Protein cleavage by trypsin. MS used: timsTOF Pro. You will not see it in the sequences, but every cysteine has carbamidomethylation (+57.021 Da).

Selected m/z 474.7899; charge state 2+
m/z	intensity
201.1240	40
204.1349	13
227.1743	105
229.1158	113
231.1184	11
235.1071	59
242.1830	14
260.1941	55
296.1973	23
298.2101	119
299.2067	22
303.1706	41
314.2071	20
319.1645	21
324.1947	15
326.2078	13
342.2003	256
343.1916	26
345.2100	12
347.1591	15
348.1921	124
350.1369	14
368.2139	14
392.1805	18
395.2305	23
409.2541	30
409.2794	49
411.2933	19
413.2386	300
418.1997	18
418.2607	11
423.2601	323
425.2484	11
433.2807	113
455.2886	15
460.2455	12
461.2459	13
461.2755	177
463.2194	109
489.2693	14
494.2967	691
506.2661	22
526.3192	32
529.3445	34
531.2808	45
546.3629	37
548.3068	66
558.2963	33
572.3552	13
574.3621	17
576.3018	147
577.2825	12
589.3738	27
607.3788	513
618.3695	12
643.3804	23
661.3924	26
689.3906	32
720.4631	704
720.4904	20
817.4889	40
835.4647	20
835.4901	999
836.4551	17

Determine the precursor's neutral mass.
Evaluating 2 × (m/z − 1.00728) gives 947.565 Da.

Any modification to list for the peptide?
No reportable modification.

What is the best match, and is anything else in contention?
  IDLIAYLK, 0.99

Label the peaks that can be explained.
201.12: a2, 227.17: internal LI, 229.12: b2, 235.11: internal AY, 260.19: y2, 298.21: internal LIA, 314.21: a3, 324.19: b3-H2O, 342.20: b3, 348.19: internal IAY, 413.24: internal DLIA, 423.26: y3, 455.29: b4, 461.28: internal LIAY, 494.30: y4, 526.32: b5, 607.38: y5, 661.39: a6, 689.39: b6, 720.46: y6, 817.49: y7-H2O, 835.49: y7

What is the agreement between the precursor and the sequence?
-4.1 ppm, based on a calculated m/z of 474.7919.